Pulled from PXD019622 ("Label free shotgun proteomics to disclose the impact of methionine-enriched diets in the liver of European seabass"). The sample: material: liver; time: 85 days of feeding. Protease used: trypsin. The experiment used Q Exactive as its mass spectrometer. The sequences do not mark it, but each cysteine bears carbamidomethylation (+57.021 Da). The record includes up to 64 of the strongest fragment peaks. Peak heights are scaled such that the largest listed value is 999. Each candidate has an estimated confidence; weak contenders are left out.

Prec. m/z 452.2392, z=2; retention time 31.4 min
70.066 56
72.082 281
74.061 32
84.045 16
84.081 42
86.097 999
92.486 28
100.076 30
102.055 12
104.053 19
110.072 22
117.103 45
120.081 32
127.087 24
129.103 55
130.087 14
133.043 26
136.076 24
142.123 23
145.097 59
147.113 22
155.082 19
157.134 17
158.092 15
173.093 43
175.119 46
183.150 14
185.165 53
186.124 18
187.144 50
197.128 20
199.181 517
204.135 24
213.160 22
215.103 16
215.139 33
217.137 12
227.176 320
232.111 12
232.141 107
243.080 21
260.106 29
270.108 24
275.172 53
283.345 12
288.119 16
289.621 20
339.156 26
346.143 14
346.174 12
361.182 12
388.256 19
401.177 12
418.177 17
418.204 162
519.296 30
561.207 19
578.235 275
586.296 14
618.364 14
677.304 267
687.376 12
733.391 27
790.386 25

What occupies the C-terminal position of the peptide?
Arginine, symbol R.

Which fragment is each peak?
imm. V 72.08; imm. E-H2O 84.05; imm. L/I 86.10; imm. E 102.06; imm. C(cam) 133.04; y1-NH3 158.09; y1 175.12; internal LV-CO 185.17; a2 199.18; internal LV 213.16; b2 227.18; internal VC-CO 232.11; y2 232.14; internal VC 260.11; y5++ 289.62; y6++ 339.16; y3 361.18; y4-NH3 401.18; y4 418.20; y5-NH3 561.21; y5 578.24; y6 677.30; y7 790.39

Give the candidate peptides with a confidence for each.
LLVCGEGR (99%)

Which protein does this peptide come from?
Alanine aminotransferase 1 (si:ch211-217a12.1, A0A8C4NQU9), residues 223 to 230 (other genes whose proteins hold it: 2).

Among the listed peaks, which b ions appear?
b2.